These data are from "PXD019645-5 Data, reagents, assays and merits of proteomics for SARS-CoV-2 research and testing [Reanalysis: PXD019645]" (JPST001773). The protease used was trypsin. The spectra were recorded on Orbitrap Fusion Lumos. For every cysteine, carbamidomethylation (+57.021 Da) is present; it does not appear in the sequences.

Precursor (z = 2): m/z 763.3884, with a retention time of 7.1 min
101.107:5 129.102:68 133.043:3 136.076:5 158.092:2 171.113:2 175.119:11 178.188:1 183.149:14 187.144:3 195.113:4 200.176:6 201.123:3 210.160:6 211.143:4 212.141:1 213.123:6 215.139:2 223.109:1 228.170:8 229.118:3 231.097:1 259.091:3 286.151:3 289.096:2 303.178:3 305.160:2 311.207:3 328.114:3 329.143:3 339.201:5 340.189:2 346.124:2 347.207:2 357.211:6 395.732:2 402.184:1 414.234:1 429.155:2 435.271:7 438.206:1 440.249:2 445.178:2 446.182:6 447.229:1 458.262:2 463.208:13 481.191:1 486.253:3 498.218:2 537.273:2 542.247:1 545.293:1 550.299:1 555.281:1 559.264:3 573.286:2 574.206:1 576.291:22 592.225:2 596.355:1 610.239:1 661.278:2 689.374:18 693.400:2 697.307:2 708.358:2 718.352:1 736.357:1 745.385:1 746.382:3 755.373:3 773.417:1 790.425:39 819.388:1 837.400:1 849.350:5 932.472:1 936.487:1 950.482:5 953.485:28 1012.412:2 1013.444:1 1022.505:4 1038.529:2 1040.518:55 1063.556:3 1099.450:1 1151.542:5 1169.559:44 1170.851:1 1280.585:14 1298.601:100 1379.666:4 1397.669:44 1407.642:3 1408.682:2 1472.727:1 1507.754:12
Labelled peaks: 101.107 is a1, 133.043 is imm C(cam), 136.076 is imm Y, 158.092 is y1-NH3, 175.119 is y1, 187.144 is internal TI-CO, 200.176 is a2, 201.123 is internal VE-CO, 210.160 is b2-H2O, 211.143 is b2-NH3, 215.139 is internal TI, 228.170 is b2, 229.118 is internal VE, 231.097 is internal EE-CO, 259.091 is internal EE, 286.151 is y2-NH3, 289.096 is internal CQ, 303.178 is y2, 328.114 is internal EES-H2O, 339.201 is b3-H2O, 340.189 is b3-NH3, 346.124 is internal EES, 357.211 is b3, 446.182 is y3-NH3, 458.262 is a4, 463.208 is y3, 481.191 is internal ESYT, 486.253 is b4, 545.293 is a5, 555.281 is b5-H2O, 559.264 is y4-NH3, 573.286 is b5, 576.291 is y4, 689.374 is y5, 790.425 is y6, 819.388 is b7-H2O, 837.400 is b7, 932.472 is b8-H2O, 950.482 is b8, 953.485 is y7, 1022.505 is y8-H2O, 1040.518 is y8, 1063.556 is b9, 1151.542 is y9-H2O, 1169.559 is y9, 1280.585 is y10-H2O, 1298.601 is y10, 1379.666 is y11-H2O, 1397.669 is y11
First choice: KVEESYTILCQR 99%
Chemical formula: C65H108N18O22S
Theoretical neutral mass: 1524.7606 Da
Precursor mass error: +1.1 ppm
Share of listed intensity explained: 73%
Bonds covered: 11 of 11
Probable co-eluting peptide: AQHTVCMDCSSYSTYCYR, 3+, precursor 763.63. Ions: 438.206 is b4, 537.273 is b5, 661.278 is y4, 697.307 is b6, 849.350 is y6, 1012.412 is y7, 1099.450 is y8